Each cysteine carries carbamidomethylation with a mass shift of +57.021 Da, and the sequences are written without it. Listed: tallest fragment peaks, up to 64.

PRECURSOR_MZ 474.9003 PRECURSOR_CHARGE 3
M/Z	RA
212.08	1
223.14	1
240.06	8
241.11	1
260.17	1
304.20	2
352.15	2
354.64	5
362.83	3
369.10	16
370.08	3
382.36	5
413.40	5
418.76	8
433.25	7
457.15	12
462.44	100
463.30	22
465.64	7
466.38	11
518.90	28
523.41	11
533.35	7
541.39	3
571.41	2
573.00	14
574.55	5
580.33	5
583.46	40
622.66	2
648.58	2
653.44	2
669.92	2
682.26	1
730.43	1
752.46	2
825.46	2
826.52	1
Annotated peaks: 240.06 is b2-H2O; 354.64 is y5^2; 369.10 is b3-H2O; 413.40 is b7-H2O^2; 418.76 is y6^2; 433.25 is y3; 462.44 is y7^2; 518.90 is y8^2; 580.33 is y4; 583.46 is y9^2; 825.46 is b7-H2O; 826.52 is b7-H2O+i
Sequence: EQELSQKFEER 99%
Mods: none | Chemical formula: C60H95N17O23 | Theoretical neutral mass: 1421.6787 Da | Mass error: +0.3 ppm | Backbone bonds with an ion: 7 of 10 | Source protein: Uncharacterized protein (NWMN_1631, A0A0H3KH29) | Stretches of unproven order: E1-Q2, E9-R11

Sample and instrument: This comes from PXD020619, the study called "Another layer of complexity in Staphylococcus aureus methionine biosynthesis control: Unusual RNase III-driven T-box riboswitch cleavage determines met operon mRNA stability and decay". organism=Staphylococcus aureus subsp. aureus str. Newman. Conditions of this sample: strain: Newman; material: cells; medium: chemically defined medium without methionine; treatment: methionine addition after methionine deprivation; dose: 10 mM methionine. The protein sample was treated with trypsin for digestion. Fragment tolerance: 0.5 m/z.